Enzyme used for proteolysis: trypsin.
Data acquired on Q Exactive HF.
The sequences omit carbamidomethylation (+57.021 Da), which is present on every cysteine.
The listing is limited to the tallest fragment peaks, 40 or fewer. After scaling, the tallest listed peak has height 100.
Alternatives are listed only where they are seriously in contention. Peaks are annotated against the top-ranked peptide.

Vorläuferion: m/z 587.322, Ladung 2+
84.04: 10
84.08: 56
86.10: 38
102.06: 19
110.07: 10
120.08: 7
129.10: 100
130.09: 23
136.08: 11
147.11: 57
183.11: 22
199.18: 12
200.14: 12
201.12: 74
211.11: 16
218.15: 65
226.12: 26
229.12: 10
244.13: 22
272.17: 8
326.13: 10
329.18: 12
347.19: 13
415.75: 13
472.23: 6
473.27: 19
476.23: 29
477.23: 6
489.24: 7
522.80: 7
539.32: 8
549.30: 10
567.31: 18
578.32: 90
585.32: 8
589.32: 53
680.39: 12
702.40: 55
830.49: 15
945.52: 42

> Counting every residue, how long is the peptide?
10 amino acid residues.

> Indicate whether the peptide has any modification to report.
No, there is none to report.

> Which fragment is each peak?
ion	m/z
y1 +K	147.11
y2 +A	218.15
y3 +E	347.19
y4 +E	476.23
y5 +L	589.32
y6 +L	702.40
y7 +K	830.49
y7++	415.75
y8 +D	945.52
y8++	473.27
y9++ +V	522.80
b2 +EV	229.12
b5 +DKL	585.32
y1-H2O	129.10
y1-NH3	130.09
y2-H2O	200.14
y3-H2O	329.18
b2-H2O	211.11
b3-H2O	326.13
b5-H2O	567.31
b6-H2O	680.39
a1	102.06
a2	201.12
prec-H2O++	578.32
int(DK)	244.13
E-H2O immonium	84.04
K-NH3 immonium	84.08
L/I immonium	86.10

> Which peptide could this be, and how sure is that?
EVDKLLEEAK (confidence 0.99)